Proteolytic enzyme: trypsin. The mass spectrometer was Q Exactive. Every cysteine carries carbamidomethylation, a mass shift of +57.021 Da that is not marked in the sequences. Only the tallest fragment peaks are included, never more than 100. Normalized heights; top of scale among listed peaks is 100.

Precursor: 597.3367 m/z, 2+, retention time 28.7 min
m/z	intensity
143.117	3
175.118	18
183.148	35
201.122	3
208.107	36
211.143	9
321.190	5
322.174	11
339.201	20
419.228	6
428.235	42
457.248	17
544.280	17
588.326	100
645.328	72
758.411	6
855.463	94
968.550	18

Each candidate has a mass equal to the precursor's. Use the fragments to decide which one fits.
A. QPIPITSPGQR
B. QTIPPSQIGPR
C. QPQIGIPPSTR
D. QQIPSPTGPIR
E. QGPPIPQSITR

A fits best. The matched b and y ions number 9 for A, 1 for B, 2 for C, 1 for D and 1 for E.

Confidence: very strong, 99%
Interpreted peaks:
y1	175.118
y4	457.248
y5	544.280
y6	645.328
y7	758.411
y8	855.463
y8^2	428.235
y9	968.550
b3	339.201
b2-H2O	208.107
b3-H2O	321.190
b3-NH3	322.174
b4-NH3	419.228
parent-H2O^2	588.326
int(PI-CO)	183.148
int(PI)	211.143